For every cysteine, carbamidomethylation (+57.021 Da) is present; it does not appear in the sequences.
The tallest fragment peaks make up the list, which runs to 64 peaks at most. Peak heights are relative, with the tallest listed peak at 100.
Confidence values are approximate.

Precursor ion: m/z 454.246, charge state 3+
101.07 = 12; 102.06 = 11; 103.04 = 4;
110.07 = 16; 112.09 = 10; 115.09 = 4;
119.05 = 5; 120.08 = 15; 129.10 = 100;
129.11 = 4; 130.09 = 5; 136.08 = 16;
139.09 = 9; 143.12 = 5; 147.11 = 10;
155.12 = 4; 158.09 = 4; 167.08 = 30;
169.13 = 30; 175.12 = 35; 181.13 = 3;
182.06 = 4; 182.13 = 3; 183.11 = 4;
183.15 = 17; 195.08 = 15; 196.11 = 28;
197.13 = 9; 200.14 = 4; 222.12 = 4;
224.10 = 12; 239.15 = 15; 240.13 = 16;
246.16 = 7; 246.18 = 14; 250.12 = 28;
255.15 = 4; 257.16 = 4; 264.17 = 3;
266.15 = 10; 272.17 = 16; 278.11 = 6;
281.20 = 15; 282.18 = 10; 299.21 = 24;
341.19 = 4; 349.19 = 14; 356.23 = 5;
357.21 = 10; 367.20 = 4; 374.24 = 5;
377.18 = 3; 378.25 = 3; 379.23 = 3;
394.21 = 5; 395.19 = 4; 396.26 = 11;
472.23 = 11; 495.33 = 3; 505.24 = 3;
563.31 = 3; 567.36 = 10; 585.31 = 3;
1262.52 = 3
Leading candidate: KAVPVES(+79.97)PVQKV (prob. 0.99)
Modified residues: phosphorylation on S7
Elemental formula: C58H102N15O20P
Bonds covered: 6 of 11
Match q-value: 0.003
From protein: Adenosine 3'-phospho 5'-phosphosulfate transporter 1 (SLC35B2, Q8TB61)
Species: Homo sapiens
Observed mass: 1359.716 Da
Residues whose order the peaks leave open: K1-A2, E6-V9, K11-V12
Annotated peaks: b3 at 299.21 | b3-H2O at 281.20 | y2 at 246.18 | immonium Q at 101.07 | b4 at 396.26 | immonium E at 102.06 | y3-NH3 at 357.21 | b3-NH3 at 282.18 | y3-H2O at 356.23 | y3 at 374.24 | b2-NH3 at 183.11 | b2 at 200.14 | b2-H2O at 182.13 | b4-NH3 at 379.23 | b4-H2O at 378.25 | b5 at 495.33

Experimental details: Species of origin: Homo sapiens. Sample details: health: multiple myeloma; strain: MM.1S; extract: phosphopeptide enrichment (Fe3+-IMAC). The digesting enzyme was trypsin. Note that the data were acquired on Q Exactive Plus with HCD fragmentation.